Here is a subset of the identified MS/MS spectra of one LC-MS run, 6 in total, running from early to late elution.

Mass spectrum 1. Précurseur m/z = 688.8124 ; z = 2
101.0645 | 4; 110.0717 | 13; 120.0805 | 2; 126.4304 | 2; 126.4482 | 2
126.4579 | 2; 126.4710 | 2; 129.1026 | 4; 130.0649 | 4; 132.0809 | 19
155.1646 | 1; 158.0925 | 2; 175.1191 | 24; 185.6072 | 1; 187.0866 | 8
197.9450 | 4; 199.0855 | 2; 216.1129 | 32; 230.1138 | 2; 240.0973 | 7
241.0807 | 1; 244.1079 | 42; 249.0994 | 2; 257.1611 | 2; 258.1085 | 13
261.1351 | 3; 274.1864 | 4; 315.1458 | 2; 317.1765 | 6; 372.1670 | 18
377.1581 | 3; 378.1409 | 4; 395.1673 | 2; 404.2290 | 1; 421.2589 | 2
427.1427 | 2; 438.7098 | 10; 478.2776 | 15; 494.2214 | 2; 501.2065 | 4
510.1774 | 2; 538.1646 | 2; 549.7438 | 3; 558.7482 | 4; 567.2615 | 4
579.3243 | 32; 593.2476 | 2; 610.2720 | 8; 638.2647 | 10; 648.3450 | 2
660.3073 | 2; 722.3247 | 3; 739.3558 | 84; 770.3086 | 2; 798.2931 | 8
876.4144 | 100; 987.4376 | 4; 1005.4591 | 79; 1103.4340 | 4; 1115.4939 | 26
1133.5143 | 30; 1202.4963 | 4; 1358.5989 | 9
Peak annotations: 175.12 [y1 +R] | 274.19 [y2 +V] | 421.26 [y3 +F] | 478.28 [y4 +G] | 579.32 [y5 +T] | 739.36 [y6 +C[Carbamidomethyl]] | 876.41 [y7 +H] | 438.71 [y7(2+)] | 1005.46 [y8 +E] | 1133.51 [y9 +Q] | 567.26 [y9(2+)] | 660.31 [y10(2+) +W] | 244.11 [b2 +GW] | 372.17 [b3 +Q] | 501.21 [b4 +E] | 638.26 [b5 +H] | 798.29 [b6 +C[Carbamidomethyl]] | 1103.43 [b9 +TGF] | 1202.50 [b10 +V] | 158.09 [y1-17] | 257.16 [y2-17] | 404.23 [y3-17] | 722.32 [y6-17] | 987.44 [y8-18] | 494.22 [y8-18(2+)] | 1115.49 [y9-18] | 558.75 [y9-17(2+)] | 593.25 [b10-17(2+)] | 216.11 [a2] | 610.27 [a5] | 770.31 [a6] | 230.11 [internal-QE-28] | 240.10 [internal-QE-18] | 258.11 [internal-QE] | 315.15 [internal-WQ] | 377.16 [internal-QEH-18] | 395.17 [internal-QEH] | 427.14 [internal-EHC[Carbamidomethyl]] | 110.07 [imm H] | 120.08 [imm F]
Sequence: GWQEHC[Carbamidomethyl]TGFVR, almost certain
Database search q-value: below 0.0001

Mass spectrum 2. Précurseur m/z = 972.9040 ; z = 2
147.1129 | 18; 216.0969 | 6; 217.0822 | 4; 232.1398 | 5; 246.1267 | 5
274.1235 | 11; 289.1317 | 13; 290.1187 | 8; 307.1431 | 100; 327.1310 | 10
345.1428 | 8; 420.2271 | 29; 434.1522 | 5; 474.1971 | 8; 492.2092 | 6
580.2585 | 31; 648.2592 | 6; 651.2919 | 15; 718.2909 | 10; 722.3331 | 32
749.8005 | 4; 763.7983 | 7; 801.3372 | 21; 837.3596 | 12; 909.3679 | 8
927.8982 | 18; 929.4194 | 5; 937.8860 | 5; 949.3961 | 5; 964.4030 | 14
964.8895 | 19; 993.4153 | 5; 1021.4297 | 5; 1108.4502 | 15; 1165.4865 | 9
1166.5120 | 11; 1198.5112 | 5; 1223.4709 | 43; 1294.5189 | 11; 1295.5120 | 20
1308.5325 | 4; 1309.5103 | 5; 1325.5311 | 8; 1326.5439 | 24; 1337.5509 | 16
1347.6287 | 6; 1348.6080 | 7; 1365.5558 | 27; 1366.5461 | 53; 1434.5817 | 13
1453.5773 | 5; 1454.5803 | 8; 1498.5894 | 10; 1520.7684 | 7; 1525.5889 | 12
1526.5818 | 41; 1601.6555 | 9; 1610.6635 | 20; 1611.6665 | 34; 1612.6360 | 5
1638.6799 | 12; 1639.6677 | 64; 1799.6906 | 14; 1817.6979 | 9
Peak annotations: 147.11 [y1 +K] | 307.14 [y2 +C[Carbamidomethyl]] | 420.23 [y3 +L] | 580.26 [y4 +C[Carbamidomethyl]] | 651.29 [y5 +A] | 722.33 [y6 +A] | 837.36 [y7 +D] | 1165.49 [y10 +GRD] | 1325.53 [y11 +C[Carbamidomethyl]] | 1453.58 [y12 +Q] | 216.10 [b3 +AGS] | 345.14 [b4 +E] | 492.21 [b5 +F] | 993.42 [b9] | 1108.45 [b10 +D] | 1223.47 [b11 +D] | 1294.52 [b12 +A] | 1365.56 [b13 +A] | 1525.59 [b14 +C[Carbamidomethyl]] | 1638.68 [b15 +L] | 289.13 [y2-18] | 290.12 [y2-17] | 1308.53 [y11-17] | 718.29 [y12-18(2+)] | 1799.69 [y15-17] | 327.13 [b4-18] | 474.20 [b5-18] | 1337.55 [a13] | 1610.66 [a15] | 964.40 [parent-17(2+)] | 217.08 [internal-SE] | 246.13 [internal-C[Carbamidomethyl]L-28] | 274.12 [internal-C[Carbamidomethyl]L] | 434.15 [internal-C[Carbamidomethyl]LC[Carbamidomethyl]] | 1454.58 [y12 13C] | 1611.67 [a15 13C]
Sequence: AGSEFQC[Carbamidomethyl]GRDDAAC[Carbamidomethyl]LC[Carbamidomethyl]K, almost certain
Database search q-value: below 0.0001

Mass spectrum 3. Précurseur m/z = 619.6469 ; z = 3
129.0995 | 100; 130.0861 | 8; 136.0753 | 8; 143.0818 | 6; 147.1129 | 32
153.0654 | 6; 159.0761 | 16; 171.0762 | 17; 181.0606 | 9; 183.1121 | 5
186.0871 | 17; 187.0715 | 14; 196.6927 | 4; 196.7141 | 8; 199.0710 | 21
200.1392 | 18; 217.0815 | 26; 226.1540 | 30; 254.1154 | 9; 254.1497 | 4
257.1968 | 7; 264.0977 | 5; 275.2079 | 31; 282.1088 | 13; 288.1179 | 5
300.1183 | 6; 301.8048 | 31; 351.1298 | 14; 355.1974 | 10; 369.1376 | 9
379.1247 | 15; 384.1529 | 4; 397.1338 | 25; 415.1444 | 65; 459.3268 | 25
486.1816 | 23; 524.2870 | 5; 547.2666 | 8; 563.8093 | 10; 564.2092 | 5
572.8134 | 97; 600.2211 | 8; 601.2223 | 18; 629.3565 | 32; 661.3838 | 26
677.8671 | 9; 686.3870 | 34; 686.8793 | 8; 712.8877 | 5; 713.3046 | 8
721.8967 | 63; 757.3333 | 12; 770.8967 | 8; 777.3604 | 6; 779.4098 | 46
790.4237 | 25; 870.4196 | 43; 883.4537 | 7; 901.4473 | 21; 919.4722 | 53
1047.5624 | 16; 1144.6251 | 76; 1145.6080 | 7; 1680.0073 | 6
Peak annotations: 147.11 [y1 +K] | 275.21 [y2 +K] | 459.33 [y4 +AI] | 661.38 [y6 +SD] | 790.42 [y7 +E] | 919.47 [y8 +E] | 1047.56 [y9 +K] | 524.29 [y9(2+)] | 1144.63 [y10 +P] | 572.81 [y10(2+)] | 629.36 [y11(2+) +L] | 721.90 [y13(2+) +AN] | 779.41 [y14(2+) +D] | 199.07 [b2 +[Gln->pyro-Glu]-QS] | 300.12 [b3 +T] | 415.14 [b4 +D] | 486.18 [b5 +A] | 600.22 [b6 +N] | 713.30 [b7 +L] | 130.09 [y1-17] | 257.20 [y2-18] | 563.81 [y10-18(2+)] | 677.87 [y12-17(2+)] | 712.89 [y13-18(2+)] | 770.90 [y14-17(2+)] | 181.06 [b2-18] | 282.11 [b3-18] | 397.13 [b4-18] | 171.08 [a2] | 159.08 [internal-DA-28] | 186.09 [internal-AN] | 187.07 [internal-DA] | 217.08 [internal-TD] | 226.15 [internal-PK] | 288.12 [internal-TDA] | 355.20 [internal-PKE]
Sequence: [Gln->pyro-Glu]-QSTDANLPKEESDAIKK, almost certain
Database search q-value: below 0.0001

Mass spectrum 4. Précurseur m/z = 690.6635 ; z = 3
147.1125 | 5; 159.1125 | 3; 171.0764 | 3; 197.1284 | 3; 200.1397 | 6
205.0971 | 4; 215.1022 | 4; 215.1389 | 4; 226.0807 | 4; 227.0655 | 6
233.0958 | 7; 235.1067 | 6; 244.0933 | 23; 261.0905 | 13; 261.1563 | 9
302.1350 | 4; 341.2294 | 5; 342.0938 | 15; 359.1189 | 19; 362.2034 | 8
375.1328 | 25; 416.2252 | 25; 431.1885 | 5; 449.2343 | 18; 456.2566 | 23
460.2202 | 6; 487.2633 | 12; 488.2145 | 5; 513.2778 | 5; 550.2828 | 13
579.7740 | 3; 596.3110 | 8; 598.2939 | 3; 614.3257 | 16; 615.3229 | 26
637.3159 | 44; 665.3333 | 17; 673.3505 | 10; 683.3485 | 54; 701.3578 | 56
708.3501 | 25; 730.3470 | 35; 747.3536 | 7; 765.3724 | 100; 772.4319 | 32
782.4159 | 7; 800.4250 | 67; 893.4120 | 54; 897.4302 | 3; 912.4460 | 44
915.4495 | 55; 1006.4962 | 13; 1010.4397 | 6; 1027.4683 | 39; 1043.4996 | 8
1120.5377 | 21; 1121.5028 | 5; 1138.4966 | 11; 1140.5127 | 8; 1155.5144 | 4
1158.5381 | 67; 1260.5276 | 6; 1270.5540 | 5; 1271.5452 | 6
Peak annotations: 147.11 [y1 +K] | 261.16 [y2 +N] | 362.20 [y3 +T] | 449.23 [y4 +S] | 550.28 [y5 +T] | 637.32 [y6 +S] | 708.35 [y7 +A] | 765.37 [y8 +G] | 912.45 [y9 +F] | 1027.47 [y10 +D] | 1270.55 [y12 +DQ] | 341.23 [b3 +RLA] | 456.26 [b4 +D] | 513.28 [b5 +G] | 614.33 [b6 +T] | 701.36 [b7 +S] | 800.43 [b8 +V] | 915.45 [b9 +D] | 1158.54 [b11 +QD] | 579.77 [b11(2+)] | 1010.44 [y10-17] | 1138.50 [y11-17] | 596.31 [b6-18] | 683.35 [b7-18] | 782.42 [b8-18] | 772.43 [a8] | 205.10 [internal-FG] | 215.10 [internal-VD] | 244.09 [internal-DQ] | 302.14 [internal-SVD] | 359.12 [internal-DQD]
Sequence: RLADGTSVDQDFGASTSTNK, almost certain
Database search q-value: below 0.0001
Probable second peptide in the scan: MENLYDQAPSGR, charge 2, m/z 690.81; its peaks: 261.09 [b2] | 375.13 [b3] | 416.23 [y4] | 487.26 [y5] | 488.21 [b4] | 615.32 [y6] | 730.35 [y7] | 893.41 [y8] | 1006.50 [y9] | 1120.54 [y10]

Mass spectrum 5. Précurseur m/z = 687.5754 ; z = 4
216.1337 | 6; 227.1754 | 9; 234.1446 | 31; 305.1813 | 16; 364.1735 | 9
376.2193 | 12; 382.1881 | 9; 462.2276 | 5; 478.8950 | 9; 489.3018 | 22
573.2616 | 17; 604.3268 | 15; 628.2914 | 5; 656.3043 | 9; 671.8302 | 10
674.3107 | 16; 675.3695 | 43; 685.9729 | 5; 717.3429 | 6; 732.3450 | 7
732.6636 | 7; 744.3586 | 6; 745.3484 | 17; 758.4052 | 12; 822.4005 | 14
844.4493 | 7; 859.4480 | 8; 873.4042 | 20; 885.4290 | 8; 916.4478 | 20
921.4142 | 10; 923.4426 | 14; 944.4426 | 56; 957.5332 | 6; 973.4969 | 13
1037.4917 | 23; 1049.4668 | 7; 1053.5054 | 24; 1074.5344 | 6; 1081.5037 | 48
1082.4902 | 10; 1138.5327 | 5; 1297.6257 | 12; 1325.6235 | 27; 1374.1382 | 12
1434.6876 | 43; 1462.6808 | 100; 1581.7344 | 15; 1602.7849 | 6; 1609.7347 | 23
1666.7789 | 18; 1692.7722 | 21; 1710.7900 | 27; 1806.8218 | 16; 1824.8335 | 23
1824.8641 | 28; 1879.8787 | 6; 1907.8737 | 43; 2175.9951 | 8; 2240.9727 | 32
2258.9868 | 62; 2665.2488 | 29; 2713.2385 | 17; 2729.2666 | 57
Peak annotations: 234.14 [y2 +SK] | 305.18 [y3 +A] | 376.22 [y4 +A] | 489.30 [y5 +L] | 604.33 [y6 +D] | 675.37 [y7 +A] | 822.40 [y8 +M[Oxidation]] | 923.44 [y9 +T] | 462.23 [y9(2+)] | 1037.49 [y10 +N] | 1138.53 [y11 +T] | 1666.78 [y15] | 573.26 [b5] | 674.31 [b6 +T] | 745.35 [b7 +A] | 873.40 [b8 +Q] | 944.44 [b9 +A] | 1081.50 [b10 +H] | 1325.62 [b12 +PF] | 1462.68 [b13 +H] | 1609.73 [b14 +F] | 1710.79 [b15 +T] | 1824.83 [b16 +N] | 2258.99 [b20] | 216.13 [y2-18] | 758.41 [y8-64] | 859.45 [y9-64] | 973.50 [y10-64] | 1074.53 [y11-64] | 1602.78 [y15-64] | 656.30 [b6-18] | 364.17 [b7-18(2+)] | 1692.77 [b15-18] | 1806.82 [b16-18] | 1907.87 [b17-18] | 2240.97 [b20-18] | 916.45 [a9] | 1053.51 [a10] | 1297.63 [a12] | 1434.69 [a13] | 1374.14 [parent(2+)] | 382.19 [internal-HPF]
Sequence: RGETETAQAHPFHFTNTM[Oxidation]ADLAASK, almost certain
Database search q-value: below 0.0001

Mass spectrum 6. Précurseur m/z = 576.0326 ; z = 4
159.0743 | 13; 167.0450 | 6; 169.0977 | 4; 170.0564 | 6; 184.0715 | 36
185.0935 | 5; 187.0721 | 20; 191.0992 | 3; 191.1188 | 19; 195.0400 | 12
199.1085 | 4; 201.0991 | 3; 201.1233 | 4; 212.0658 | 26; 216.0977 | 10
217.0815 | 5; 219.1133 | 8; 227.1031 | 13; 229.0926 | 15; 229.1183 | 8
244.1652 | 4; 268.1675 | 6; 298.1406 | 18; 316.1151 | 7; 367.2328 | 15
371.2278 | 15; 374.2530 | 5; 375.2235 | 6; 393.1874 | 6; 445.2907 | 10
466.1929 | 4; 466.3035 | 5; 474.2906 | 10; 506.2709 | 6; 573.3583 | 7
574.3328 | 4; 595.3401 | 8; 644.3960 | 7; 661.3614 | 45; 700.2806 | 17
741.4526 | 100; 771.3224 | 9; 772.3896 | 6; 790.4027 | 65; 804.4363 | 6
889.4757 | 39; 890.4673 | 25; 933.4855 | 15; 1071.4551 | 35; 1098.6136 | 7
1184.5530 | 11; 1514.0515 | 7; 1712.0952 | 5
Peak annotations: 374.25 [y3 +ARK] | 445.29 [y4 +A] | 574.33 [y5 +E] | 661.36 [y6 +S] | 790.40 [y7 +E] | 889.48 [y8 +V] | 229.09 [b2 +NN] | 772.39 [y7-18] | 212.07 [b2-17] | 201.10 [a2] | 393.19 [internal-PTGH] | 506.27 [internal-PTGHI]
Sequence: NNPTGHIFSC[Carbamidomethyl]GGGIVESEAARK, highly likely
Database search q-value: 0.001
Probable second peptide in the scan: ADESPEAASQPAVVVEK, charge 3, m/z 576.28; its peaks: 187.07 [b2] | 316.12 [b3] | 375.22 [y3] | 474.29 [y4] | 573.36 [y5] | 644.40 [y6] | 700.28 [b7] | 741.45 [y7] | 771.32 [b8] | 1098.61 [y11]

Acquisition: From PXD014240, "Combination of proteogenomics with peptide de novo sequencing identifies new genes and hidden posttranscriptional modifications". The sample material stems from Sordaria macrospora. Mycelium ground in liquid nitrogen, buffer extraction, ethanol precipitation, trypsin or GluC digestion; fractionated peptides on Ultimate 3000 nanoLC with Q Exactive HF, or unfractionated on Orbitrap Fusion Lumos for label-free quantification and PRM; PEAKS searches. The digestion used trypsin.